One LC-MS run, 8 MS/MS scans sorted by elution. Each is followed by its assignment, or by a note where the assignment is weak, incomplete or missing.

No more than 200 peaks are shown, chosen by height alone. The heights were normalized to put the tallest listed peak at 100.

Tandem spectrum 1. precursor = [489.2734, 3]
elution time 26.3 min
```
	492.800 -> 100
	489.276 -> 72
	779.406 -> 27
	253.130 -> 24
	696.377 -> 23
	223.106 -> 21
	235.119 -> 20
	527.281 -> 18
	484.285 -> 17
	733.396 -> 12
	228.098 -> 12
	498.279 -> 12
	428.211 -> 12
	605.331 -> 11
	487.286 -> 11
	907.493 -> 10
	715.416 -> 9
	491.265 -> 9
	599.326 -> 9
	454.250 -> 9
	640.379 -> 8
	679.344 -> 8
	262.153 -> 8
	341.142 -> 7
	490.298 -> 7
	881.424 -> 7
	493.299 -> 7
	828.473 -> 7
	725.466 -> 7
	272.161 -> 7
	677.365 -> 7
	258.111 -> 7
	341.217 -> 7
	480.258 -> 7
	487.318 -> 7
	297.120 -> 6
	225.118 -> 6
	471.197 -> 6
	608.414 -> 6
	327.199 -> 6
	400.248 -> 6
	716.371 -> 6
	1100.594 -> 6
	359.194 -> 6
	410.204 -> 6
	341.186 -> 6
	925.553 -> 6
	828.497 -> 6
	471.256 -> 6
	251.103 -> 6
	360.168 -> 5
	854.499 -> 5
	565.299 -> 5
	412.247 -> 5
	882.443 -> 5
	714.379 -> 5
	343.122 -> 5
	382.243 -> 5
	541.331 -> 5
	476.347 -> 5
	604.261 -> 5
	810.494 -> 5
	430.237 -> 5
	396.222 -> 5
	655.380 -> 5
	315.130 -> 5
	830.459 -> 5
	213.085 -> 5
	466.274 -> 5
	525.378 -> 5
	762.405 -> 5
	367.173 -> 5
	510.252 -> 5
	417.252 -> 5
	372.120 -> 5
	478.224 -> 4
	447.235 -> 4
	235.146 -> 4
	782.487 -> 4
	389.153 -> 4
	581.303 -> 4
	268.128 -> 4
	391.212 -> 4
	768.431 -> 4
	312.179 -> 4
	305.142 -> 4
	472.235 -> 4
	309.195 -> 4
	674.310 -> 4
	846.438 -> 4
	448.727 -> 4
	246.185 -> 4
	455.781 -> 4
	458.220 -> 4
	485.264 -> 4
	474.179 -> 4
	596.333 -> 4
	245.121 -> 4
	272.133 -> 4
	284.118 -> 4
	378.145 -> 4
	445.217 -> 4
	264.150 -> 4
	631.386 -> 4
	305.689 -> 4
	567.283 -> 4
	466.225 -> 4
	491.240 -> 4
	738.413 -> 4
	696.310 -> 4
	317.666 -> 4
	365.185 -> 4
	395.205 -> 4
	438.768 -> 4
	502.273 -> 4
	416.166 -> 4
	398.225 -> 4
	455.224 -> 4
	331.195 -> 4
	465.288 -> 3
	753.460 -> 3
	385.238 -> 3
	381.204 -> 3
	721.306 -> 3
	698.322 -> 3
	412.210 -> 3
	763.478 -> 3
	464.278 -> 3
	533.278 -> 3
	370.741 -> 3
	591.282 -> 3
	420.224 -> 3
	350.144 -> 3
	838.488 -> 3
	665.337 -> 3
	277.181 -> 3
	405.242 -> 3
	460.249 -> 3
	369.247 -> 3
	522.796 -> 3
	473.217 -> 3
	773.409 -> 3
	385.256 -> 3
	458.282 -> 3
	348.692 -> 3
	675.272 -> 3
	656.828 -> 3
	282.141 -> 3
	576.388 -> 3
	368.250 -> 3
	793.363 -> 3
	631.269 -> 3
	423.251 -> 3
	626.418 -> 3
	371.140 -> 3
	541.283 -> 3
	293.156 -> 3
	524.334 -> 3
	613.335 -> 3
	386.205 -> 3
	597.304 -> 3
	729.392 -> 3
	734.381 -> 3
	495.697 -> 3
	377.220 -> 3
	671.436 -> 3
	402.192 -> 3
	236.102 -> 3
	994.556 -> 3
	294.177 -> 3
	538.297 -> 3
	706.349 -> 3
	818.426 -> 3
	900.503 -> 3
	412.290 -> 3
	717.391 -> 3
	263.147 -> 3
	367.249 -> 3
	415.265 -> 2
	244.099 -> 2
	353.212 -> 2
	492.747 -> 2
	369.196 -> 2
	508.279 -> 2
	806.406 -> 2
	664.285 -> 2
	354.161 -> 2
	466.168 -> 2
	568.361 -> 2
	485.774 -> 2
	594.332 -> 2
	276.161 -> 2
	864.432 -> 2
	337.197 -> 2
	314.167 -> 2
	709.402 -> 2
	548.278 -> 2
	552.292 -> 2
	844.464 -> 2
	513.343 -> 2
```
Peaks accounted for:
| m/z | ion |
|---|---|
| 235.119 | y2-18 |
| 253.130 | y2 |
| 331.195 | a4 |
| 341.186 | b4-18 |
| 350.144 | y3-17 |
| 359.194 | b4 |
| 367.173 | y3 |
| 381.204 | y7-18^2 |
| 428.211 | b5-18 |
| 454.250 | y8^2 |
| 480.258 | y4 |
| 485.264 | b10-17^2 |
| 489.276 | precursor^3 |
| 581.303 | y5 |
| 779.406 | y7 |
| 907.493 | y8 |
Assignment: LSGTSIKPTTLNPH
Estimated confidence: high, 90%
Other candidates: none close

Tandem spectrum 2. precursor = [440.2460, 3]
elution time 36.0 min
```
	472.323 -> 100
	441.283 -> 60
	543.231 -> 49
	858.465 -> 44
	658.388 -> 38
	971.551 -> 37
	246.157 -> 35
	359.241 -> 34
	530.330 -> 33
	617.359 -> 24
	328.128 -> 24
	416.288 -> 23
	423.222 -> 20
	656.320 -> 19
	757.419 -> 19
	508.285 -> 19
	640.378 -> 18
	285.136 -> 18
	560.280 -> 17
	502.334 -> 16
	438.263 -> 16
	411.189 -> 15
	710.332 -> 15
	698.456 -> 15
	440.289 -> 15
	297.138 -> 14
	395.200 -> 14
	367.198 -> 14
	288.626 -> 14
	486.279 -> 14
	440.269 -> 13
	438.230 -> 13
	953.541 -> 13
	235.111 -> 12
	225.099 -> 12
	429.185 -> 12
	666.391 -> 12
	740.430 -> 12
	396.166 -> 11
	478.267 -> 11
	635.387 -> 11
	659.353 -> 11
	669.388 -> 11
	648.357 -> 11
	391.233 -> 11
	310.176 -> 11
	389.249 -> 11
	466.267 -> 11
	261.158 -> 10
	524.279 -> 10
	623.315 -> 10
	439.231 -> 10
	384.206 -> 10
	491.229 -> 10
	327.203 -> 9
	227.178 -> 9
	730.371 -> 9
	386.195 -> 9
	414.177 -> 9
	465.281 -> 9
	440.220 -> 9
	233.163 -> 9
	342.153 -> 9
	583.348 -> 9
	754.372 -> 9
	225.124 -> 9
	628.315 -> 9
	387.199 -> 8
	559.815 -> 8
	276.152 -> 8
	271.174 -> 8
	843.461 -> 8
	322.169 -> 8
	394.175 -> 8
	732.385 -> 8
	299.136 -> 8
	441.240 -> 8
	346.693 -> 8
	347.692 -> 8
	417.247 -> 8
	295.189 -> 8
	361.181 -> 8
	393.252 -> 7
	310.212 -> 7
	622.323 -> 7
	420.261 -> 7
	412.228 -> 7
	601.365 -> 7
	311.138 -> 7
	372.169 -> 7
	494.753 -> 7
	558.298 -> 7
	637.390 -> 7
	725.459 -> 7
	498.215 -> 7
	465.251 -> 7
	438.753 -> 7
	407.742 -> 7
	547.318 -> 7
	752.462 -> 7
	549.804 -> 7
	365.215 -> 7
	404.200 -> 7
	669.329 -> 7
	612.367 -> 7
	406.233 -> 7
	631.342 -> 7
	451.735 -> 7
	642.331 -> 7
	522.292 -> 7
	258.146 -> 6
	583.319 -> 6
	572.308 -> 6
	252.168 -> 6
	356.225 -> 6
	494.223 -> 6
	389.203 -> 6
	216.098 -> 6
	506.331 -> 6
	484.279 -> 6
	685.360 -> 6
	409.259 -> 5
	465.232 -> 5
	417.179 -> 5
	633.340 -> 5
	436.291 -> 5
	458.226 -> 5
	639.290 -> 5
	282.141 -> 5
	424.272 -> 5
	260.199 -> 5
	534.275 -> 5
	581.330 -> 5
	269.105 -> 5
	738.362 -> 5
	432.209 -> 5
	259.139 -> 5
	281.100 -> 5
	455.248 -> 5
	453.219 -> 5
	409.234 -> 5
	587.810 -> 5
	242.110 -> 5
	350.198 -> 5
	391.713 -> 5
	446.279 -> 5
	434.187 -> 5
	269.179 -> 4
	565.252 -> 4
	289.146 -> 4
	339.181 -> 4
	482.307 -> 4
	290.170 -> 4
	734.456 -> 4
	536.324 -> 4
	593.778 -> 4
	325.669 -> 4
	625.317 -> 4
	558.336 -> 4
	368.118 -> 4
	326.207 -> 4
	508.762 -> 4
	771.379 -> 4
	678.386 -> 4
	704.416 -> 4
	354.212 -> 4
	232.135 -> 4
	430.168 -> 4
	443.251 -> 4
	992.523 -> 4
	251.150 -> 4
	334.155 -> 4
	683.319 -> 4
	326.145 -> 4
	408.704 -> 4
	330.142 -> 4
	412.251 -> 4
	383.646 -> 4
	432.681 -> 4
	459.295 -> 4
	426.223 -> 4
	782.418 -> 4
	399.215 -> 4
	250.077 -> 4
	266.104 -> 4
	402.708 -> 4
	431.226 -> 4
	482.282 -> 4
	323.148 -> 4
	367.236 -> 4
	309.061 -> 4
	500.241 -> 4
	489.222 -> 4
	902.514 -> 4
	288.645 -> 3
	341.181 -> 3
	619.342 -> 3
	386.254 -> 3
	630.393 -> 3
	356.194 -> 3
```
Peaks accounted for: none made
Assignment: no peptide assigned

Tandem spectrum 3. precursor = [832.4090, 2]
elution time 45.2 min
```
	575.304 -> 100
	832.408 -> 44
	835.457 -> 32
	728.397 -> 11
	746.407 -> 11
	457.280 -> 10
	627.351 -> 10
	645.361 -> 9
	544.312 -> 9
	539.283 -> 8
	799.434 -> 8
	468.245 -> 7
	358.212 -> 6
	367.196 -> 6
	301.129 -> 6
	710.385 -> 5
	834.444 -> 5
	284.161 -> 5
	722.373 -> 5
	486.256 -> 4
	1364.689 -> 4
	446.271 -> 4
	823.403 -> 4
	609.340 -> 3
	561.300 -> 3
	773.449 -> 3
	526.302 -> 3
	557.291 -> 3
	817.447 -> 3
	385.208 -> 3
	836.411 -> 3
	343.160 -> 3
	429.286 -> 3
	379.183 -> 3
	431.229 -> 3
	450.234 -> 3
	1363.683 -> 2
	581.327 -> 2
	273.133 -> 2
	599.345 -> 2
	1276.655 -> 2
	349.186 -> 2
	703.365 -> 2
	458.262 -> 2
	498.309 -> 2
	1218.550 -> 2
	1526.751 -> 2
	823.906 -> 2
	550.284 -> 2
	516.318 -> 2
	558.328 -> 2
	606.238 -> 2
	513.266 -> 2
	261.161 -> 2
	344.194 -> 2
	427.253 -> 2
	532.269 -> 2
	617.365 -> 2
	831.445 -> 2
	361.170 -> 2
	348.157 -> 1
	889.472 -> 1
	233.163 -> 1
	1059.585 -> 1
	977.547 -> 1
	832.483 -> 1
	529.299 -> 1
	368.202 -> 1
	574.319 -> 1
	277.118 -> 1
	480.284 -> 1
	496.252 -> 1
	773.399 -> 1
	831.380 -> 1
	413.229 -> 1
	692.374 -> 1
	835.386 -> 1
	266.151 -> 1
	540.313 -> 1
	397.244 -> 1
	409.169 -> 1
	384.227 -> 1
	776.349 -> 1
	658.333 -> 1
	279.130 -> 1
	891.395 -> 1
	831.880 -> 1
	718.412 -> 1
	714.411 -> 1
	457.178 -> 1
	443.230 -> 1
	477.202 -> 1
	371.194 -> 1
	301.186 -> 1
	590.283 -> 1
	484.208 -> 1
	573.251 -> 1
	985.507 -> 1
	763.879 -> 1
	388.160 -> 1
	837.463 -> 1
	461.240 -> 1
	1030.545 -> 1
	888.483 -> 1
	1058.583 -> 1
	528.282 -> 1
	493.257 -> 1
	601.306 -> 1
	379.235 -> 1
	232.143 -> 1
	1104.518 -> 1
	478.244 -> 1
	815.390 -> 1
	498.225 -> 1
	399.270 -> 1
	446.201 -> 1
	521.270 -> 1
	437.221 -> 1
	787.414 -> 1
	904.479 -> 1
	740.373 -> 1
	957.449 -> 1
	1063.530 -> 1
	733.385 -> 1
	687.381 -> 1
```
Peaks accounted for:
| m/z | ion |
|---|---|
| 273.133 | a2 |
| 301.129 | b2 |
| 388.160 | b3 |
| 446.271 | y4 |
| 457.178 | b4-18 |
| 561.300 | y5 |
| 606.238 | b5 |
| 763.879 | y14^2 |
| 773.449 | y7 |
| 776.349 | b7 |
| 823.403 | precursor-18^2 |
| 823.906 | precursor-18^2 isotope |
| 832.408 | precursor^2 |
| 888.483 | y8 |
| 1058.583 | y10 |
| 1218.550 | b11 |
| 1276.655 | y12 |
| 1363.683 | y13 |
| 1526.751 | y14 |
Assignment: HYSSMGLDLVN(deam)GTIR
Estimated confidence: moderate, 80%
Other candidates: none close

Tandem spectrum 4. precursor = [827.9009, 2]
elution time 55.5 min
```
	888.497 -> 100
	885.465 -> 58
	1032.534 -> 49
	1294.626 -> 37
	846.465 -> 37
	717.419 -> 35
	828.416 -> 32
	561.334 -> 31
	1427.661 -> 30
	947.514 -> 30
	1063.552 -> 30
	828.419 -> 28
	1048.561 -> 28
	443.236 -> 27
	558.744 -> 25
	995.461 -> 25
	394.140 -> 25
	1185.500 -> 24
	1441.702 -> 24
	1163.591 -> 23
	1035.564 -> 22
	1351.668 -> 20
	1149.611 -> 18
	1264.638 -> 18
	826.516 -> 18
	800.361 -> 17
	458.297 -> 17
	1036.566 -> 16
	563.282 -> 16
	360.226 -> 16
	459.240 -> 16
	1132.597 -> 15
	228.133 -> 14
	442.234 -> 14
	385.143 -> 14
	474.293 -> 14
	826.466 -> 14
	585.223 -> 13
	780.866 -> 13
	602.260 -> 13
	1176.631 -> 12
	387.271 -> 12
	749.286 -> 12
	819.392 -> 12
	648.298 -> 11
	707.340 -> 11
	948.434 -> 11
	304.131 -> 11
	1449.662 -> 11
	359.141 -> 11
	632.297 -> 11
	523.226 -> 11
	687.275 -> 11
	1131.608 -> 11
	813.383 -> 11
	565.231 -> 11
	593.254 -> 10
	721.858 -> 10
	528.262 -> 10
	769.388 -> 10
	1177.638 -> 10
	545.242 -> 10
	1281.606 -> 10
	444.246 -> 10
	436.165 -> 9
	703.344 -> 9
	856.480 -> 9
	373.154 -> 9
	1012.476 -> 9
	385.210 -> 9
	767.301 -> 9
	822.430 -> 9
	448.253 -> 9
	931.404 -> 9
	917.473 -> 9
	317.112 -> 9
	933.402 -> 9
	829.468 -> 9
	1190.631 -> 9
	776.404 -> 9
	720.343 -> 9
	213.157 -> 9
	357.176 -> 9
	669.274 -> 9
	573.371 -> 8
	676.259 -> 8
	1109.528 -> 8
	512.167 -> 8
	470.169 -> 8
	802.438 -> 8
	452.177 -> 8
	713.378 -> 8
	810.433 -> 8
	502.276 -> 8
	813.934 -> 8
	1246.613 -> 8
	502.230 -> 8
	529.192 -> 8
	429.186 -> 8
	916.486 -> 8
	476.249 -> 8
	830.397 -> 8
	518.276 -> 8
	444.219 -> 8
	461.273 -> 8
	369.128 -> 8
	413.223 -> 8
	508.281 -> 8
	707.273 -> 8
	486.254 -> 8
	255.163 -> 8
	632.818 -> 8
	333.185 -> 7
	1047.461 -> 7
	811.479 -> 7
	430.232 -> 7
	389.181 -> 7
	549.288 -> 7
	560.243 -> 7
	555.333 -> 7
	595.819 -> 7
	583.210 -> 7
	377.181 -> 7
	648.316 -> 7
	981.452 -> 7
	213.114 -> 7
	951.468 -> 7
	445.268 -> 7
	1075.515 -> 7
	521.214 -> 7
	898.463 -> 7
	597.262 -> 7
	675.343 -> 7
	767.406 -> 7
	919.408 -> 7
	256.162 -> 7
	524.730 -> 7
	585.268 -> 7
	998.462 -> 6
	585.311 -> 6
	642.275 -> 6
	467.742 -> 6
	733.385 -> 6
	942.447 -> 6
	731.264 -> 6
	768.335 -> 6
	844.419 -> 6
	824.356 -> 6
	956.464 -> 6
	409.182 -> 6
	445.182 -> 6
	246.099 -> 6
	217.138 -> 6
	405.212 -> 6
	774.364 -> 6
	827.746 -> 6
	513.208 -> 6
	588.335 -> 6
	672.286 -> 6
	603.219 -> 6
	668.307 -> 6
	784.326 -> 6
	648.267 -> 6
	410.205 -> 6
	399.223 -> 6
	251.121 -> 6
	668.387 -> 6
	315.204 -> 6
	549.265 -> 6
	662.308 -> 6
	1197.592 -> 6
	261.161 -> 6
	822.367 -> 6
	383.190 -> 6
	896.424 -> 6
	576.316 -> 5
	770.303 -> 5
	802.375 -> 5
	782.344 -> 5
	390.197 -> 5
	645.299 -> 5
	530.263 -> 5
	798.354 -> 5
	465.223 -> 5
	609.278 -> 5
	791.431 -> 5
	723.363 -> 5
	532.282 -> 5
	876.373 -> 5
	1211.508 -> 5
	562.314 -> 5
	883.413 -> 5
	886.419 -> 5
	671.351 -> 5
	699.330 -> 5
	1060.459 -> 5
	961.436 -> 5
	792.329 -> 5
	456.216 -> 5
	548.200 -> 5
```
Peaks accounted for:
| m/z | ion |
|---|---|
| 304.131 | b3 |
| 373.154 | b4-18 |
| 387.271 | y3 |
| 573.371 | y5 |
| 632.818 | y11^2 |
| 749.286 | b7-18 |
| 767.301 | b7 |
| 819.392 | precursor-17^2 |
| 888.497 | y8 |
| 1035.564 | y9 |
| 1036.566 | y9 isotope |
| 1131.608 | y10-18 |
| 1149.611 | y10 |
| 1246.613 | y11-18 |
| 1264.638 | y11 |
| 1351.668 | y12 |
Assignment: AMTSN(deam)NFPSMSVVLR
Estimated confidence: very high, 98%
Other candidates: none close

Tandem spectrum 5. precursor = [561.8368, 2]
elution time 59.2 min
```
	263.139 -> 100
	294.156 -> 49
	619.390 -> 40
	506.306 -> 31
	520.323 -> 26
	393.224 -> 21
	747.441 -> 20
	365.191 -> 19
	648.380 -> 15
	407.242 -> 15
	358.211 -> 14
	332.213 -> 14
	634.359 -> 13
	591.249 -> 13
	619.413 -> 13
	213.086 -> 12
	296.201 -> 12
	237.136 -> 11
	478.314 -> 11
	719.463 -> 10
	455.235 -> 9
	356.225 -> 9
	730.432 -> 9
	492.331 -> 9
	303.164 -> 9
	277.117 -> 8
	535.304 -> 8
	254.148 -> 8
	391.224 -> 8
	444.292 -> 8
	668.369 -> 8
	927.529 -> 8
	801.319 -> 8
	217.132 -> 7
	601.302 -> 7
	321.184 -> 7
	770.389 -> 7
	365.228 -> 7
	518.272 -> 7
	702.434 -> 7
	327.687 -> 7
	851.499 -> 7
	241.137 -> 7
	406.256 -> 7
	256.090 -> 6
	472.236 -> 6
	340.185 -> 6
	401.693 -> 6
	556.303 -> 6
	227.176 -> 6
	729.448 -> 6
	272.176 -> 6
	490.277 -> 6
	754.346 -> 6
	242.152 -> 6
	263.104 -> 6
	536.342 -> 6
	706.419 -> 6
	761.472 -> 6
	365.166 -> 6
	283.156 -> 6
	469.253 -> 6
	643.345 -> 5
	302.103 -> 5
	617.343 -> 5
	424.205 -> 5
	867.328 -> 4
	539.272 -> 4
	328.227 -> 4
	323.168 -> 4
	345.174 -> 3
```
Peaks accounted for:
| m/z | ion |
|---|---|
| 263.139 | y2 |
| 294.156 | b3 |
| 358.211 | y3-18 |
| 365.228 | b7-18^2 |
| 393.224 | b4 |
| 407.242 | int(GHVL) |
| 478.314 | a5 |
| 506.306 | b5 |
| 619.390 | b6 |
| 729.448 | b7-18 |
| 730.432 | b7-17 |
| 747.441 | b7 |
Assignment: VGHVLLQLPF
Estimated confidence: very high, 99%
Other candidates: none close

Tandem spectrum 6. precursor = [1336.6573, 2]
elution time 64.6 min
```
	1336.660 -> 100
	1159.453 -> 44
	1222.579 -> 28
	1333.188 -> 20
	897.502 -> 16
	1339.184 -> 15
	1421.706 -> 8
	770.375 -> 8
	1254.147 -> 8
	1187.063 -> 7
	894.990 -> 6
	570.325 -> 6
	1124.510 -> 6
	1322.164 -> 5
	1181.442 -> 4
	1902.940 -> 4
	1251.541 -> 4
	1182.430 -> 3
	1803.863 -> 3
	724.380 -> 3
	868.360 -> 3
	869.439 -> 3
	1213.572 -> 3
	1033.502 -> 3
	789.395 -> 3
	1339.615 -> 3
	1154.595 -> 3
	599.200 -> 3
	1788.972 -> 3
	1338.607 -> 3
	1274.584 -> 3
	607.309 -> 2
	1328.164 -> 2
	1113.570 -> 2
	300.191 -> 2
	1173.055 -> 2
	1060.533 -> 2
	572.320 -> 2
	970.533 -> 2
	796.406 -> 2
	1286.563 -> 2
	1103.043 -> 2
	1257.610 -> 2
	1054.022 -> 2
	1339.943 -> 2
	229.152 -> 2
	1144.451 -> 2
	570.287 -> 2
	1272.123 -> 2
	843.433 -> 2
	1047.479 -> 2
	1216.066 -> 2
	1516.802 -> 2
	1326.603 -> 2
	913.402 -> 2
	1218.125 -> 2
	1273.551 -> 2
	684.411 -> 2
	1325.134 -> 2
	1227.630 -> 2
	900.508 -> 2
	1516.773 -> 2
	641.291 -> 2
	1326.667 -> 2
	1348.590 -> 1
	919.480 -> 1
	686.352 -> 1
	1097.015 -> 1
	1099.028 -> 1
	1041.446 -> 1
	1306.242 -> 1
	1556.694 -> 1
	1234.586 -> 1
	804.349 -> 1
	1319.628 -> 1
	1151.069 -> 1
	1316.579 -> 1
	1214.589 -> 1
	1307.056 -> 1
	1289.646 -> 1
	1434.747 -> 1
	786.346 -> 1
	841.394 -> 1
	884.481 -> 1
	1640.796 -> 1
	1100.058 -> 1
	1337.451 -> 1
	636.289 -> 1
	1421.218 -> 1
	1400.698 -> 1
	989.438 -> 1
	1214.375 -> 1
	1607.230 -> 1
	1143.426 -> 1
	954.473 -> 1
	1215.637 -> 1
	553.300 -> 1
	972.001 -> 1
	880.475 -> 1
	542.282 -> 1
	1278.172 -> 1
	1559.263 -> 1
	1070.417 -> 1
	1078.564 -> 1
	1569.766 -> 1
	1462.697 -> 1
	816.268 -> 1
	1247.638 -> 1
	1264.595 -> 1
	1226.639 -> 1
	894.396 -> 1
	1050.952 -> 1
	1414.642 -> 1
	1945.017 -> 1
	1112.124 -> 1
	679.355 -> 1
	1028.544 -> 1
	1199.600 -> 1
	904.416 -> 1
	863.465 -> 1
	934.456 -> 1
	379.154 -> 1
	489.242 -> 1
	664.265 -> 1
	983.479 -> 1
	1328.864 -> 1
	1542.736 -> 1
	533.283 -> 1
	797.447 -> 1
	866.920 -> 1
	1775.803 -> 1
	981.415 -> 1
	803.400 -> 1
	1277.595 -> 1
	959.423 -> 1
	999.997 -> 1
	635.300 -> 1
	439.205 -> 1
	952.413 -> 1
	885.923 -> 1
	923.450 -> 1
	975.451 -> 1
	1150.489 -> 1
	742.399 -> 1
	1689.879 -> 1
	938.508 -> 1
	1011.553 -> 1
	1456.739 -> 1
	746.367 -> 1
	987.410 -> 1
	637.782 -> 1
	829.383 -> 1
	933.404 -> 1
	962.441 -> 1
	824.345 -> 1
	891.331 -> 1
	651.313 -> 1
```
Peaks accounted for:
| m/z | ion |
|---|---|
| 229.152 | y2 |
| 300.191 | y3 |
| 607.309 | y6 |
| 770.375 | y7 |
| 869.439 | y8 |
| 1033.502 | b18^2 |
| 1097.015 | b20-17^2 |
| 1187.063 | b21^2 |
| 1213.572 | b22-18^2 |
| 1222.579 | b22^2 |
| 1227.630 | b11 |
| 1328.164 | precursor-17^2 |
| 1336.660 | precursor^2 |
| 1542.736 | y14 |
| 1569.766 | b14 |
| 1640.796 | b15 |
| 1803.863 | b16 |
| 1902.940 | b17 |
Assignment: LIVEDTDTSRPNDIAYVYSGYAPL
Estimated confidence: moderate, 70%
Other candidates: none close

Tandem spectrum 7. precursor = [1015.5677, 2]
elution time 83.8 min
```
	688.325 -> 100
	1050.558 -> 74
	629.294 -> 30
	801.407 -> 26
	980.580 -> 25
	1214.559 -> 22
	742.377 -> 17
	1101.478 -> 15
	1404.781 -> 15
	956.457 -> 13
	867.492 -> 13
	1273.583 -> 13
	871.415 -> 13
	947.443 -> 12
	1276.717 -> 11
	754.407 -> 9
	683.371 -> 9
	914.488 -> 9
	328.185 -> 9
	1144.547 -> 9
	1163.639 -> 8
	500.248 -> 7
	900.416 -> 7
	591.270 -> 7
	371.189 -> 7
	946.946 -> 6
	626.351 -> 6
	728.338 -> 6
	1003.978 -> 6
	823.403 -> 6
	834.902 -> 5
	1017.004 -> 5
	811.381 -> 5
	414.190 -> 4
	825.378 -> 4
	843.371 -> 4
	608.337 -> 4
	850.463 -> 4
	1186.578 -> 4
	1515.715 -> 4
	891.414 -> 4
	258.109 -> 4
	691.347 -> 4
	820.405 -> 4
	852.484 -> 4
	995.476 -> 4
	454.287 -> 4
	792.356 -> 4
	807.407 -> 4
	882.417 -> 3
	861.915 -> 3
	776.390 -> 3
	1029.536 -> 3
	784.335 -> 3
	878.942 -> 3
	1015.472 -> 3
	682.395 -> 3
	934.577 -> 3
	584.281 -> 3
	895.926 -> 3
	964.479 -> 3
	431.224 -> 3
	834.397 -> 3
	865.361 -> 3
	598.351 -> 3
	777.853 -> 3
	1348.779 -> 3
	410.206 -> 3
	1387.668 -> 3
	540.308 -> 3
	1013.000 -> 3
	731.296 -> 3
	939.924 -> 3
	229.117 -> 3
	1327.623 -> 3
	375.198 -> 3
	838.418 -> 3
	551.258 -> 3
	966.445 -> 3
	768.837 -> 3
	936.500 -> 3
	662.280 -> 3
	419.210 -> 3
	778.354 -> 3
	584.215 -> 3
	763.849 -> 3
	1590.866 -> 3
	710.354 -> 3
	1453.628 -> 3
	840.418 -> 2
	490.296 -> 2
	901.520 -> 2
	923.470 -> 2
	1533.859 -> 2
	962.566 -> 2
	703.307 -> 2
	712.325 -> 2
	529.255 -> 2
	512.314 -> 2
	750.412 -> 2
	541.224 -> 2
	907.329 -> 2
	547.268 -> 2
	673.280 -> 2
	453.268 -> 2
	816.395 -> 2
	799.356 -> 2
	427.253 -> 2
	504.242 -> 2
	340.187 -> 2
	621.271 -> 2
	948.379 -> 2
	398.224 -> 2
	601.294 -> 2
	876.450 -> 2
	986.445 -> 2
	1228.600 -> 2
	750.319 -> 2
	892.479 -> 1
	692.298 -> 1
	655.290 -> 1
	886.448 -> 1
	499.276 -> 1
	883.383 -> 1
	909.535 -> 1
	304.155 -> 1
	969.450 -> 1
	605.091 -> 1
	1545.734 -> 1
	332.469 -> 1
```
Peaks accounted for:
| m/z | ion |
|---|---|
| 229.117 | b2 |
| 328.185 | b3 |
| 598.351 | a6 |
| 608.337 | b6-18 |
| 626.351 | b6 |
| 683.371 | b7 |
| 754.407 | b8 |
| 840.418 | y7 |
| 850.463 | b9-17 |
| 867.492 | b9 |
| 901.520 | y17^2 |
| 962.566 | b10-18 |
| 980.580 | b10 |
| 1050.558 | y9 |
| 1163.639 | y10 |
| 1276.717 | y11 |
| 1404.781 | y13 |
Assignment: DLVLGQGALIPLLSQLNEH
Estimated confidence: high, 90%
Other candidates: none close

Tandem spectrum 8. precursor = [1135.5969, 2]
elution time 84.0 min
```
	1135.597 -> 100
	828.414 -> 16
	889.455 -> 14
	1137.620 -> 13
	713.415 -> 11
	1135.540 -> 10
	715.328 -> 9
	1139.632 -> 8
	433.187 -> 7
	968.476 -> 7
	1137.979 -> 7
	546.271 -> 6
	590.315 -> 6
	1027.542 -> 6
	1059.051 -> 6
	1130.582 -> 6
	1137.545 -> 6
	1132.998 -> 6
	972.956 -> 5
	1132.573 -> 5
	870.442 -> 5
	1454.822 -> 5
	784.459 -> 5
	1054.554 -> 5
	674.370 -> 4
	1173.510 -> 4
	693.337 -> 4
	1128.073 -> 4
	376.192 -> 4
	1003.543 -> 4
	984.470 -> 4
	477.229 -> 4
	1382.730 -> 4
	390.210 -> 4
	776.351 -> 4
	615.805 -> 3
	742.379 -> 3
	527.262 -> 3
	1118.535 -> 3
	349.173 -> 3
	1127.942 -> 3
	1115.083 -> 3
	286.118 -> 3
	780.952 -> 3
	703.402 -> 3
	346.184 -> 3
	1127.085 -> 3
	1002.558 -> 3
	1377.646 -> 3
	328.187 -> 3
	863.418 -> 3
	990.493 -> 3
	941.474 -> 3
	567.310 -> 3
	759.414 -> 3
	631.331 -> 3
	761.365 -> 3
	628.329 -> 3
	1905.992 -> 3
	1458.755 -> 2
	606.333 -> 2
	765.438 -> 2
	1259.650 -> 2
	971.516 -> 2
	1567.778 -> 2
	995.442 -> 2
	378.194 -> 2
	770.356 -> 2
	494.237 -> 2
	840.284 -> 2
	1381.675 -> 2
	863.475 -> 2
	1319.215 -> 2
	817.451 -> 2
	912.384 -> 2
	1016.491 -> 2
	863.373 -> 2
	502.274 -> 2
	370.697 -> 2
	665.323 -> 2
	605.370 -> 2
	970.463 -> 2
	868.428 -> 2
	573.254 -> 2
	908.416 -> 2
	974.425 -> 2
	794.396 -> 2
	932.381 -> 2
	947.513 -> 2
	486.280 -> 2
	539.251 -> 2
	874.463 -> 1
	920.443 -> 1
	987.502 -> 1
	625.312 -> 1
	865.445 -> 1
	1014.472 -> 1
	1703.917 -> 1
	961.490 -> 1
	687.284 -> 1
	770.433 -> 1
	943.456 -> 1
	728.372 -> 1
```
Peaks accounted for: none made
Assignment: unidentified

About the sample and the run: Sample: Arabidopsis thaliana. Sample details: extract: IgG bead affinity purification, in-gel tryptic digest. Peptides were generated by digestion with trypsin. The mass spectrometer used for acquisition was maXis.